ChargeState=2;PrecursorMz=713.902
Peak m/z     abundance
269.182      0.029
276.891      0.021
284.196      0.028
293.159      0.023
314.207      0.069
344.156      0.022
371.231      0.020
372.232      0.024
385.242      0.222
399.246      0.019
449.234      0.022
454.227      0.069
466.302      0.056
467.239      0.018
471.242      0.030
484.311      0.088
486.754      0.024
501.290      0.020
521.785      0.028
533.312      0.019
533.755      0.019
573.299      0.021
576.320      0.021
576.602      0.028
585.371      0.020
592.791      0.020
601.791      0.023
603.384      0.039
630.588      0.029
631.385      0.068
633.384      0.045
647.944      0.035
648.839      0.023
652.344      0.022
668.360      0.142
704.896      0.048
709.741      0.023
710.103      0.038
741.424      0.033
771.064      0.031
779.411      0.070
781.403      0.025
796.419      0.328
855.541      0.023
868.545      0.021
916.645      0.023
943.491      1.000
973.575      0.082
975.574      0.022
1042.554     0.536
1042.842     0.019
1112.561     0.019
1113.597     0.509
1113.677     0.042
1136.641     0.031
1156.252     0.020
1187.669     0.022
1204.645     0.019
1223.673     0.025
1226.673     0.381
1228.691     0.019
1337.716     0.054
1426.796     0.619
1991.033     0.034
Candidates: {"SLIAVFQK[hydroxyisobutyryl]YSGK": "high, 90%"}
PTMs: hydroxyisobutyrylation on K8 | Elemental formula: C67H107N15O19 | Theoretical neutral mass: 1425.7868 Da | Explained intensity: 80% | Bonds covered: 9 of 11 | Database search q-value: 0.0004 | From protein: Protein S100-A11 (S100a11, P50543) | Residues: 11-22 | Species: Mus musculus | Termini: one end was not made by the enzyme | Order taken from the database: S1-L2, G11-K12
Fragment annotation: 284.196 [IAV internal]; 314.207 [b3]; 385.242 [b4]; 454.227 [y4]; 466.302 [b5-H2O]; 484.311 [b5]; 521.785 [y8^2]; 603.384 [a6]; 631.385 [b6]; 668.360 [y5]; 704.896 [precursor-H2O^2]; 741.424 [b7-H2O]; 796.419 [y6]; 943.491 [y7]; 973.575 [b8]; 1042.554 [y8]; 1113.597 [y9]; 1136.641 [b9]; 1223.673 [b10]; 1226.673 [y10]; 1426.796 [precursor]

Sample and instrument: Organism(s): Mus musculus. Sample conditions: material: kidney. Digestion protease: trypsin. The peptides were measured on timsTOF Pro. Fragments with a clear isotope pattern were recalculated as singly charged ions.